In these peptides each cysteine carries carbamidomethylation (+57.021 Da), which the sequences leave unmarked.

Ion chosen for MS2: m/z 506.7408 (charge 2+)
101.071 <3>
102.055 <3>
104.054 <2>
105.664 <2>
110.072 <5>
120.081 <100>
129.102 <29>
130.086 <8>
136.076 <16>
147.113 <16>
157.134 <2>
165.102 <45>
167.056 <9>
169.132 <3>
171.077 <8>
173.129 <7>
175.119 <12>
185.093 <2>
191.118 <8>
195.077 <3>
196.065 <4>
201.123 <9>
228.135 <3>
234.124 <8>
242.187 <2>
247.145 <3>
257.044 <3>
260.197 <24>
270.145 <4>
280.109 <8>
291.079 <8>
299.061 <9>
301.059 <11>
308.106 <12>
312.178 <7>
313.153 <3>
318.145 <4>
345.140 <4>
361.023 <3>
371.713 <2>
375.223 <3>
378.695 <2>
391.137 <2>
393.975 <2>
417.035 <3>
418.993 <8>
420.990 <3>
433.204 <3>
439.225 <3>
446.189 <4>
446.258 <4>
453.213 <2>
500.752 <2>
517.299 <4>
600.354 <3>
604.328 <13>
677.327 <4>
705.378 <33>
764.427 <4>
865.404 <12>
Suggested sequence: FCTSAADLK [confident]
Mass error: -2.5 ppm; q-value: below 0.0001; Source protein: Nucleoporin Nup37 (Nup37, Q9CWU9); Location: 95-103; Protein's organism: Mus musculus; Order not shown by the fragments: none
Explained peaks: {"120.081": "F immonium", "129.102": "y(1)-H2O", "130.086": "y(1)-NH3", "147.113": "y(1)", "242.187": "y(2)-H2O", "260.197": "y(2)", "280.109": "a(2)", "308.106": "b(2)", "345.140": "int SAAD", "375.223": "y(3)", "391.137": "b(3)-H2O", "433.204": "y(8)²⁺", "446.258": "y(4)", "517.299": "y(5)", "604.328": "y(6)", "705.378": "y(7)", "865.404": "y(8)"}

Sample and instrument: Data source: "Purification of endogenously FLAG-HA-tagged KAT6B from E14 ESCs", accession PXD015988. The sample is from Mus musculus. Sample details: strain: E14 embryonic stem cells; material: nuclear extract; genotype: endogenous N-terminal FLAG-HA-tagged Kat6b; treatment: FLAG affinity purification, bait KAT6B; extract: anti-FLAG pull-down eluate, in-gel trypsin digest. enzyme=trypsin. Spectra were recorded on Orbitrap Fusion Lumos using HCD fragmentation.